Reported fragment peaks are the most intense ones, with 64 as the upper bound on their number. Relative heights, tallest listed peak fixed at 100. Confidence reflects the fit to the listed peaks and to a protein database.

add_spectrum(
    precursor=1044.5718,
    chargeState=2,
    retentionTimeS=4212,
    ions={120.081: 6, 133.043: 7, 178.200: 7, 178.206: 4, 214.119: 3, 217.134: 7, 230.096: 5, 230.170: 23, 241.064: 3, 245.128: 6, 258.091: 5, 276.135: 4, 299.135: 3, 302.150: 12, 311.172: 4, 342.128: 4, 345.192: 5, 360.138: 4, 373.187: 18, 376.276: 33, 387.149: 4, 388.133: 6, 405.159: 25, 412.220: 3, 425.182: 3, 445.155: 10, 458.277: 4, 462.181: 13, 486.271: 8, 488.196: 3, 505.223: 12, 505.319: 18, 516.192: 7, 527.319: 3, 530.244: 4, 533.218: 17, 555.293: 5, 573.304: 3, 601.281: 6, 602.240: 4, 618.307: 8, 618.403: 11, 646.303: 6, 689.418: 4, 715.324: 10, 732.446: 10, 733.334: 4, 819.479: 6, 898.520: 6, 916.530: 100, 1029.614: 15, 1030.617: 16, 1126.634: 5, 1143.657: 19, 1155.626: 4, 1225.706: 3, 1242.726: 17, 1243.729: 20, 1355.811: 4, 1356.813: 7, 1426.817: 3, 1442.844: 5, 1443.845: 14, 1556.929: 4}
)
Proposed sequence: C(cam)PFGALSIVNLPSNLEK(tmt) (prob. 0.99)
Elemental formula: C91[13C]4H155N22[15N]O27S
Calculated monoisotopic mass: 2087.1288 Da
Matched intensity: 80%
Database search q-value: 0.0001
Source protein: ATP-binding cassette sub-family E member 1 (Abce1, P61222)
Species: Mus musculus
Neutral mass: 2087.129 Da
Fragment matches: y1 at 376.276; y2 at 505.319; y3 at 618.403; y4 at 732.446; y5 at 819.479; y6 at 916.530; y7 at 1029.614; y8 at 1143.657; y9 at 1242.726; y10 at 1355.811; y11 at 1442.844; b2 at 258.091; b3 at 405.159; b4 at 462.181; b5 at 533.218; b6 at 646.303; b7 at 733.334; y6-H2O at 898.520; y8-NH3 at 1126.634; y9-NH3 at 1225.706; b3-H2O at 387.149; b7-H2O at 715.324; a1 at 133.043; a2 at 230.096; a5 at 505.223; a6 at 618.307; internal-VN at 214.119; internal-PF-CO at 217.134; internal-PF at 245.128; internal-FGA at 276.135; internal-PSN at 299.135; internal-PFG at 302.150; internal-PFGA at 373.187; internal-NLPS at 412.220; internal-PFGAL at 486.271; internal-PFGALS at 573.304; imm F at 120.081; cleaved tag at 230.170; y7 13C at 1030.617; y9 13C at 1243.729

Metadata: The sample analysed here came from Mus musculus. Experimental condition: run type: fraction series; material: liver; genotype: Hlcs floxed; time: 24 h fasted; tmt mix: eGFP-injected control and iCre-injected Hlcs liver knockout; fraction: 9. For digestion, trypsin was used. Fragmentation: HCD; instrument: Orbitrap Fusion Lumos.